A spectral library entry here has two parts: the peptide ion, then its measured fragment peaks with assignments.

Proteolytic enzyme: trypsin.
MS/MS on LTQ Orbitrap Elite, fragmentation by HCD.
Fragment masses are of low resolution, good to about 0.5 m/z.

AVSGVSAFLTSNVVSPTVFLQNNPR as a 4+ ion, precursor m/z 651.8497
171.08 0.468 [b2]; 181.03 0.177; 186.15 0.072; 199.08 0.121; 202.16 0.072; 214.17 0.068
233.18 0.101; 258.18 0.068 [b3]; 268.13 0.152; 272.26 0.309 [y2]; 280.13 0.085; 286.12 0.067
297.24 0.097 [b4-H2O]; 298.18 0.097; 301.11 0.087; 306.29 0.078; 313.20 0.082; 315.09 0.168 [b4 or y5++]
356.14 0.073; 357.17 0.079; 362.47 0.066; 367.24 0.169; 371.32 0.073 [y6++]; 384.20 0.071
385.24 0.106; 386.23 0.223 [y3]; 387.27 0.065 [y3 iso1]; 400.17 0.065; 402.22 0.137; 414.33 0.135 [b5]
416.31 0.071; 437.21 0.096; 445.06 0.166; 455.18 0.063; 458.39 0.076; 466.26 0.063
483.29 0.099 [b6-H2O or y4-NH3]; 484.24 0.073; 485.36 0.064; 500.31 0.493 [y4]; 501.39 0.233; 502.45 0.072
521.28 0.077; 532.30 0.101; 554.33 0.063 [b7-H2O]; 572.31 0.086 [b7]; 573.31 0.074; 576.47 0.065
584.33 0.072; 585.13 0.102; 586.11 0.073; 593.58 0.718 [y10++]; 594.48 0.137; 599.39 0.069
603.29 0.065; 611.34 0.162 [y5-NH3]; 613.84 0.081; 618.10 0.072; 628.37 1.000 [y5]; 629.33 0.354 [y5 iso1]
630.35 0.085; 634.39 0.091; 637.12 0.195 [y11++]; 637.93 0.063; 643.11 0.085; 644.16 0.066
662.40 0.100; 677.70 0.078; 686.53 0.075 [y12++]; 701.39 0.083 [b8-H2O or b15-H2O++]; 719.45 0.180 [b8]; 720.51 0.065 [b8 iso1]
741.40 0.498 [y6]; 742.45 0.225 [y6 iso1]; 743.47 0.088; 800.48 0.067 [b17-H2O++]; 814.65 0.073; 832.52 0.147 [b9]
833.45 0.071 [b9 iso1]; 871.48 0.086 [y7-NH3]; 872.51 0.074; 888.56 0.756 [y7]; 889.49 0.447 [y7 iso1]; 890.52 0.103
987.57 0.197 [y8]; 988.47 0.081 [y8 iso1]; 1063.55 0.092; 1064.54 0.081; 1088.62 0.078 [y9]; 1089.57 0.067 [y9 iso1]
1116.58 0.067 [b12-H2O]; 1185.73 0.251 [y10]; 1186.72 0.191 [y10 iso1]; 1187.72 0.074; 1233.77 0.067 [b13]; 1234.70 0.066
1272.76 0.232 [y11]; 1273.78 0.198 [y11 iso1]; 1274.71 0.085; 1372.74 0.072
Probability: 99%

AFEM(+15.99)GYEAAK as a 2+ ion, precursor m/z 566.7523
120.07 0.543 [immonium F]; 129.18 0.121 [y1-H2O]; 130.05 0.047; 134.08 0.078; 147.06 0.115 [y1]; 155.05 0.036
159.09 0.171; 166.95 0.037; 173.00 0.035; 191.12 1.000 [a2]; 192.14 0.092; 195.13 0.071
201.13 0.035; 217.07 0.055; 218.22 0.161 [y2]; 219.17 0.454 [b2]; 220.09 0.069; 235.07 0.041
244.21 0.036; 249.15 0.085; 259.01 0.128; 274.09 0.125; 277.11 0.175; 289.21 0.238 [y3]
292.21 0.050; 299.12 0.037; 316.17 0.052; 348.18 0.182 [b3]; 349.29 0.055; 350.19 0.049
393.19 0.093 [y7++]; 412.62 0.042; 416.83 0.151; 418.21 0.177 [y4]; 421.31 0.043; 424.13 0.045
425.79 0.059; 432.02 0.043; 436.09 0.037; 448.80 0.078; 451.10 0.136; 452.07 0.039
453.98 0.033; 457.24 0.047; 458.00 0.087 [y8++]; 464.69 0.038; 466.63 0.037; 476.94 0.045
479.15 0.086; 493.17 0.037; 495.19 0.044 [b4]; 499.30 0.078; 500.90 0.039; 503.25 0.065
504.25 0.071; 507.70 0.033; 512.31 0.035; 513.04 0.045; 517.25 0.043; 522.30 0.047
523.49 0.043; 526.00 0.043; 527.94 0.034; 531.42 0.433 [y9++]; 533.38 0.033; 534.52 0.071
535.22 0.134; 536.29 0.051; 549.20 0.060; 550.34 0.041; 551.28 0.036; 558.28 0.236
575.16 0.033; 581.30 0.083 [y5]; 608.35 0.060; 638.34 0.597 [y6]; 639.25 0.204 [y6 iso1]; 643.59 0.040
679.31 0.045; 688.37 0.069; 721.36 0.124; 771.42 0.062; 785.42 0.417 [y7]; 786.30 0.136 [y7 iso1]
824.38 0.097; 832.38 0.051; 833.34 0.049; 842.41 0.077; 850.47 0.271; 851.50 0.112
896.38 0.208 [y8-H2O]; 897.39 0.053; 899.50 0.114; 914.42 0.503 [y8]; 915.35 0.241; 946.51 0.078
947.47 0.046; 982.58 0.033; 1000.50 0.053; 1061.54 0.041 [y9]
Probability: 99%

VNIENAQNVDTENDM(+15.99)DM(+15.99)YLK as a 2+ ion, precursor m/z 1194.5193
169.02 0.095; 197.13 0.102 [b2-NH3]; 214.14 0.801 [b2]; 228.16 0.142; 243.17 0.118; 314.07 0.191
315.21 0.118; 325.07 0.100; 327.20 0.190 [b3]; 342.05 0.141; 357.15 0.141; 385.28 0.094
428.20 0.133 [a4]; 439.17 0.171; 456.25 0.217 [b4]; 482.34 0.114; 506.63 0.132; 509.17 0.096
510.28 0.157; 525.23 0.164; 528.21 0.096; 542.16 0.273; 543.18 0.098; 553.15 0.395
570.37 0.516 [y4 or b5]; 604.83 0.096; 608.40 0.105; 611.50 0.120; 623.32 0.190 [b6-H2O]; 624.34 0.178
638.24 0.112; 639.29 0.103; 640.19 0.108; 641.35 0.199 [b6]; 642.04 0.121; 661.67 0.121
675.33 0.120; 721.38 0.096; 724.06 0.133; 744.54 0.108; 750.63 0.100; 751.36 0.116 [b7-H2O]
752.32 0.177 [b7-NH3]; 767.49 0.130; 768.41 0.251; 769.38 0.143; 808.76 0.094; 818.26 0.115
822.11 0.124; 829.32 0.117; 831.06 0.095; 832.38 0.323 [y6]; 848.64 0.105; 849.47 0.123
856.45 0.094; 866.51 0.225 [b8-NH3]; 867.34 0.094 [b8-NH3 iso1]; 882.81 0.191; 883.48 0.228 [b8]; 884.53 0.130 [b8 iso1]
887.30 0.113; 933.98 0.107; 947.48 0.104 [y7]; 948.72 0.105; 967.04 0.198 [y16++]; 982.36 0.286
987.26 0.103; 997.81 0.186; 1049.23 0.137; 1061.46 0.281 [y8]; 1095.39 0.101; 1126.56 0.193
1129.36 0.161; 1162.54 0.140; 1164.56 0.111; 1190.44 0.129 [y9]; 1191.55 0.098 [y9 iso1]; 1227.62 0.253
1228.54 0.104; 1261.63 0.123; 1278.35 0.103; 1291.67 0.320 [y10]; 1342.57 0.671; 1343.70 0.124
1370.52 0.095; 1377.75 0.117; 1406.61 1.000 [y11]; 1407.57 0.156 [y11 iso1]; 1491.73 0.137; 1505.68 0.199 [y12]
1506.82 0.102 [y12 iso1]; 1555.68 0.306; 1556.80 0.125; 1619.75 0.320 [y13]; 1620.66 0.271 [y13 iso1]; 1666.96 0.210
1683.84 0.182; 1730.79 0.201 [y14-NH3]; 1731.79 0.101 [y14-NH3 iso1]; 1754.89 0.160
Probability: 99%

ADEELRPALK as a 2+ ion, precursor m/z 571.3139
115.13 0.032; 120.03 0.087; 129.11 0.262 [y1-H2O]; 130.09 0.270 [y1-NH3]; 141.04 0.121; 145.03 0.041
147.08 0.541 [y1]; 159.00 0.131 [a2]; 169.00 0.048 [b2-H2O]; 173.07 0.045; 187.10 0.253 [b2]; 230.14 0.330
231.08 0.028; 242.16 0.030; 245.08 0.049; 255.18 0.037; 259.12 0.051; 260.22 0.109 [y2]
273.11 0.089; 283.08 0.039; 301.11 0.225; 316.12 0.138 [b3]; 332.21 0.028; 349.25 0.065
357.94 0.032; 365.16 0.029; 374.12 0.053; 375.32 0.034; 402.18 0.028; 403.21 0.055
412.58 0.032; 413.80 0.153 [y7++]; 420.21 0.046; 421.68 0.068; 428.25 0.330 [y4]; 429.22 0.051 [y4 iso1]
430.38 0.031; 441.80 0.087 [b8++]; 445.15 0.079 [b4]; 446.22 0.032 [b4 iso1]; 448.10 0.039; 459.41 0.032
460.36 0.035; 469.44 0.272 [y8-H2O++]; 477.60 0.027; 478.47 1.000 [y8++]; 483.46 0.040; 484.54 0.094
498.15 0.053; 506.76 0.046; 513.75 0.029; 523.32 0.114; 526.45 0.033; 530.39 0.045
531.56 0.030; 535.95 0.432 [y9++]; 536.66 0.028; 540.87 0.036; 541.88 0.040; 549.68 0.054
553.36 0.052; 562.17 0.237 [prec-H2O++]; 562.85 0.181; 574.28 0.044; 584.42 0.169 [y5]; 585.35 0.040 [y5 iso1]
631.27 0.087; 638.30 0.084; 678.26 0.037; 680.51 0.063 [y6-NH3]; 695.31 0.488; 696.15 0.050
697.53 0.266 [y6]; 698.45 0.115 [y6 iso1]; 714.36 0.261 [b6]; 715.38 0.084 [b6 iso1]; 778.46 0.111; 791.42 0.037
809.48 0.106 [y7-NH3]; 810.55 0.031 [y7-NH3 iso1]; 826.59 0.244 [y7]; 827.54 0.099 [y7 iso1]; 842.46 0.339; 854.60 0.049
881.47 0.035; 882.46 0.251 [b8]; 883.43 0.088 [b8 iso1]; 913.48 0.039; 924.62 0.030; 937.53 0.037 [y8-H2O]
938.49 0.039; 955.60 0.185 [y8]; 956.62 0.082 [y8 iso1]; 967.58 0.183 [a9]; 968.66 0.062; 995.62 0.492 [b9]
996.63 0.204 [b9 iso1]; 1013.65 0.076; 1070.60 0.056 [y9]; 1071.62 0.029 [y9 iso1]
Probability: 99%